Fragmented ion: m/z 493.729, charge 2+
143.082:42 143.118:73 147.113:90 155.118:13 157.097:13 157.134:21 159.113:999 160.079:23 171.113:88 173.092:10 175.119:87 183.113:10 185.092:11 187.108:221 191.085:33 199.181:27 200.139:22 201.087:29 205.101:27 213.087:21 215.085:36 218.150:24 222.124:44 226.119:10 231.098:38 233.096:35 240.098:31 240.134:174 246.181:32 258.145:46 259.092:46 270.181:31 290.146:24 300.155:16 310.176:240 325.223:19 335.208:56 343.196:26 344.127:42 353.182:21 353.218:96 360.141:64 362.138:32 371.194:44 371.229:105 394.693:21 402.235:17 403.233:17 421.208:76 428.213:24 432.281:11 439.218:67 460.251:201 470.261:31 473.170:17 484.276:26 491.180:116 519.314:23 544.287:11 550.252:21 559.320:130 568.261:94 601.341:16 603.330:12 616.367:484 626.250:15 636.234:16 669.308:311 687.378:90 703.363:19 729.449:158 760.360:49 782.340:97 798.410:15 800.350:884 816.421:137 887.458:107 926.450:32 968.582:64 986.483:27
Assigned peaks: a(2) = 159.113, y(6) = 800.350, y(5) = 669.308, y(2) = 310.176, b(2) = 187.108, internal MTEE = 491.180, y(6)-H2O = 782.340, y(4) = 568.261, y(1) = 147.113, y(3)-H2O = 421.208, y(3) = 439.218, internal TEE = 360.141, internal EE = 259.092, internal MTE-H2O = 344.127, internal TE = 231.098, internal MT-H2O = 215.085, internal MT = 233.096, internal MTE = 362.138, internal MT-CO = 205.101, internal TE-H2O = 213.087, y(4)-H2O = 550.252
Proposed peptide: SVMTEEYK
Chance of being right: 99%
Competing matches: none
Elemental formula: C42H67N9O16S; Theoretical neutral mass: 985.4426 Da; Matched intensity: 54%; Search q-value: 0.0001; From protein: Far upstream element-binding protein 1 (Fubp1, Q91WJ8); Protein positions: 95-102; Species: Mus musculus; Observed mass: 985.443 Da; Residues whose order the peaks leave open: S1-V2

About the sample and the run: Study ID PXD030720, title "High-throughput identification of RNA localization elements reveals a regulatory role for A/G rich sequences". Source organism: Mus musculus. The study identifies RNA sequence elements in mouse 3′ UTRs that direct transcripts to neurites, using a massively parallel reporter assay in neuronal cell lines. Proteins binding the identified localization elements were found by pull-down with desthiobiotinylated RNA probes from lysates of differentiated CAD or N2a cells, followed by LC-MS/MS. Recorded for this sample: material: RNA pull-down eluate from differentiated neuronal cell lysate; extract: desthiobiotinylated RNA affinity purification. Enzymatic digestion was performed using trypsin. Run on Q Exactive HF. Where isotope peaks gave a fragment's charge, it was converted to its singly charged m/z.